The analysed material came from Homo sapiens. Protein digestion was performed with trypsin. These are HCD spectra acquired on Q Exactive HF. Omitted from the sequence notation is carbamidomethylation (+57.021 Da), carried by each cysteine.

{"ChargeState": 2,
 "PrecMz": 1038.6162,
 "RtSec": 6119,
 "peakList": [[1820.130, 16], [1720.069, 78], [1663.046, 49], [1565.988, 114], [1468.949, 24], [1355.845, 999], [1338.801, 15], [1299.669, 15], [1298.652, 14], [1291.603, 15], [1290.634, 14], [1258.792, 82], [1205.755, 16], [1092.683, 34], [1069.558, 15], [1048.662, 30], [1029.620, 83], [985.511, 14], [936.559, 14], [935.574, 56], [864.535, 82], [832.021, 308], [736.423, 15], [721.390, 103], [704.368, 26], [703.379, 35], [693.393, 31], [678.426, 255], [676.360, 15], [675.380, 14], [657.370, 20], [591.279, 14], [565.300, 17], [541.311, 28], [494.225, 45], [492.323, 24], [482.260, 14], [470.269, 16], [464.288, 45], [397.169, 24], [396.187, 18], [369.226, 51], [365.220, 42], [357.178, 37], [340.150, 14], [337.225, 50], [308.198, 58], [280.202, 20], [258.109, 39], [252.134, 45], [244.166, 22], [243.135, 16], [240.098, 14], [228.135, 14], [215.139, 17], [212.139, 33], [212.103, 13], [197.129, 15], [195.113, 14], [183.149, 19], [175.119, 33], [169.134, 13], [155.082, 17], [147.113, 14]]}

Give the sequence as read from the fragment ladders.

The precursor, m/z 1038.6162 with charge state 2+, has neutral mass 2075.218 Da.

y series, C-terminal residue first, counted from water plus a proton (19.018):
y1 175.119: +156.101 = R
y3 369.226: +194.107 = a mass that would fit P + P
y4 470.269: +101.043 = T
y5 541.311: +71.042 = A
y? 864.535: +323.224 = an unread stretch
y? 935.574: +71.039 = A
y? 1048.662: +113.088 = L/I
y? 1258.792: +210.130 = possibly L/I + P
y? 1355.845: +97.053 = P
y? 1468.949: +113.104 = L/I
y? 1565.988: +97.039 = P
y? 1663.046: +97.058 = P
y? 1720.069: +57.023 = G
Delta (MH+ - last y): 356.16 = an unread stretch

Start at 1.007 (a proton) and follow the b series from the N-terminus:
b2 258.109: +257.102 = possibly A + W, or C(+57.02) + P, or E + Q
b3 357.178: +99.069 = V
b? 721.390: +364.212 = an unread stretch

Sequence with mass gaps: <gap 257.102>VGPPLP<gap 210.130>LA<gap 323.224>AT<gap 194.107>R. Leu and Ile weigh the same, so both are written L.

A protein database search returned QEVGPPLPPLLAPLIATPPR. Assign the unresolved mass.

QE accounts for the 257.102 gap (calc. 257.101).
PL accounts for the 210.130 gap (calc. 210.137).
PLI accounts for the 323.224 gap (calc. 323.221).
PP accounts for the 194.107 gap (calc. 194.106).
Calculated mass 2075.214 Da; observed 2075.218 Da.

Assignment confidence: confident, 99%
Peak annotations: [(175.12, "y1"), (369.23, "y3"), (470.27, "y4"), (541.31, "y5"), (864.54, "y8"), (935.57, "y9"), (1048.66, "y10"), (1258.79, "y12"), (1355.85, "y13"), (678.43, "y13++"), (1468.95, "y14"), (1565.99, "y15"), (1663.05, "y16"), (832.02, "y16++"), (1720.07, "y17"), (258.11, "b2"), (357.18, "b3"), (721.39, "b7"), (1338.80, "y13-NH3"), (240.10, "b2-H2O"), (340.15, "b3-NH3"), (396.19, "b4-H2O"), (397.17, "b4-NH3"), (494.23, "b5-NH3"), (591.28, "b6-NH3"), (703.38, "b7-H2O"), (704.37, "b7-NH3"), (693.39, "a7"), (1029.62, "prec-H2O++"), (155.08, "internal GP"), (195.11, "internal PP"), (252.13, "internal GPP"), (308.20, "internal PPL"), (365.22, "internal GPPL"), (492.32, "internal PPLLA")]